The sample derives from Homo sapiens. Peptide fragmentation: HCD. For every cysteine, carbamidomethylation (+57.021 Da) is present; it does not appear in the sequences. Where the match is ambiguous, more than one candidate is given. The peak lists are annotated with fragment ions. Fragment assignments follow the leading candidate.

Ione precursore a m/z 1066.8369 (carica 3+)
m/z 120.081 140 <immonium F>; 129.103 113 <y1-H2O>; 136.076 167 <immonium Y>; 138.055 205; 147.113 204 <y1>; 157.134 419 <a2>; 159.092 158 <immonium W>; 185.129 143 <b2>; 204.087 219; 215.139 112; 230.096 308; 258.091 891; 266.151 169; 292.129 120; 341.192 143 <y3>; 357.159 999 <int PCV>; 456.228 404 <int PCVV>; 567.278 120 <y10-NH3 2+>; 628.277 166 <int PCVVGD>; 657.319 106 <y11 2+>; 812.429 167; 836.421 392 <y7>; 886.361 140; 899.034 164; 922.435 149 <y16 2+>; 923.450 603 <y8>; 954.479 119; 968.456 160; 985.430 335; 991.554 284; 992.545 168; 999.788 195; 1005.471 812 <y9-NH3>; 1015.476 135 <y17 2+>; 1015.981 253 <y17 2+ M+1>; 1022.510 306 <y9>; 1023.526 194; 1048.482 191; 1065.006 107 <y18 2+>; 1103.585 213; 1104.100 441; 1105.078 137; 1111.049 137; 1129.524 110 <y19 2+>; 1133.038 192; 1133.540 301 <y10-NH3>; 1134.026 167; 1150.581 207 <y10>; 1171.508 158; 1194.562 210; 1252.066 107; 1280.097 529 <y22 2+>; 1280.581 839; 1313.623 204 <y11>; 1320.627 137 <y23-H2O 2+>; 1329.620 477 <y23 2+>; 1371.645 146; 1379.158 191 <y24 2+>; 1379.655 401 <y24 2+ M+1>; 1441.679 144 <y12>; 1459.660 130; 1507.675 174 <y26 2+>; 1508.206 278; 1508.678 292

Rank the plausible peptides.
1. AIPCVVGDEEVWTSDVQYQVSPFNHGHK	99%

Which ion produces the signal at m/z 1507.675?
At m/z 1507.675: y26 2+, corresponding to the last 26 residues (PCVVGDEEVWTSDVQYQVSPFNHGHK), charge 2+.